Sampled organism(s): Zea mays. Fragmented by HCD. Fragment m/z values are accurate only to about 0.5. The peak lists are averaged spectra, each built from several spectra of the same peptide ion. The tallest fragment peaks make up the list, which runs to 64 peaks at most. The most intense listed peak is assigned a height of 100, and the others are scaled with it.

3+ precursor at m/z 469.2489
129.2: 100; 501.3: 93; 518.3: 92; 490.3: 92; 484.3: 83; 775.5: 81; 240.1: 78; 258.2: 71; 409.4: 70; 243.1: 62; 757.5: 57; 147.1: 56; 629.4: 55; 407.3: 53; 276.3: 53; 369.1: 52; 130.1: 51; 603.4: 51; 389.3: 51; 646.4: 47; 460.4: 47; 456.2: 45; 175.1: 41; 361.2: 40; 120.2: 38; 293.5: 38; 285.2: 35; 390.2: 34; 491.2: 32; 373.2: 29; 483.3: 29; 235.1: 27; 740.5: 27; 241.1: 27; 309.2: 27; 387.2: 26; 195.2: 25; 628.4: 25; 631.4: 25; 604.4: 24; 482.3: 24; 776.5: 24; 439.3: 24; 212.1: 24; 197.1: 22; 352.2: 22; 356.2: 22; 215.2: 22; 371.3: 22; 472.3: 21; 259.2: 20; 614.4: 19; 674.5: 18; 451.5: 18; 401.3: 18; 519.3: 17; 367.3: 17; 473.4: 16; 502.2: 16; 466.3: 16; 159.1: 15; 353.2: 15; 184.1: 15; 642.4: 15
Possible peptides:
  KFNQIEQELEK [99%]
PTMs: none
Formula: C62H100N16O21
Matched intensity: 29%
Bond coverage: 4 of 10
Residues whose order the peaks leave open: K1-I5, Q7-E8, L9-E10
Labelled peaks:
129.2: 100 (y1-H2O); 501.3: 93 (none); 518.3: 92 (y4 or b4); 490.3: 92 (none); 484.3: 83 (none); 775.5: 81 (y6); 240.1: 78 (none); 258.2: 71 (b2-H2O or y2-H2O); 409.4: 70 (none); 243.1: 62 (none); 757.5: 57 (none); 147.1: 56 (y1); 629.4: 55 (none); 407.3: 53 (none); 276.3: 53 (y2 or b2); 369.1: 52 (none); 130.1: 51 (none); 603.4: 51 (none); 389.3: 51 (y3); 646.4: 47 (y5); 460.4: 47 (none); 456.2: 45 (none); 175.1: 41 (none); 361.2: 40 (none); 120.2: 38 (Imm-F); 293.5: 38 (none); 285.2: 35 (none); 390.2: 34 (none); 491.2: 32 (none); 373.2: 29 (b3-NH3); 483.3: 29 (none); 235.1: 27 (none); 740.5: 27 (none); 241.1: 27 (none); 309.2: 27 (none); 387.2: 26 (none); 195.2: 25 (y3(2+)); 628.4: 25 (none); 631.4: 25 (b5); 604.4: 24 (none); 482.3: 24 (none); 776.5: 24 (y6 M+1); 439.3: 24 (none); 212.1: 24 (none); 197.1: 22 (none); 352.2: 22 (none); 356.2: 22 (none); 215.2: 22 (none); 371.3: 22 (y3-H2O); 472.3: 21 (none); 259.2: 20 (none); 614.4: 19 (none); 674.5: 18 (none); 451.5: 18 (none); 401.3: 18 (none); 519.3: 17 (none); 367.3: 17 (none); 473.4: 16 (none); 502.2: 16 (none); 466.3: 16 (none); 159.1: 15 (none); 353.2: 15 (none); 184.1: 15 (none); 642.4: 15 (none)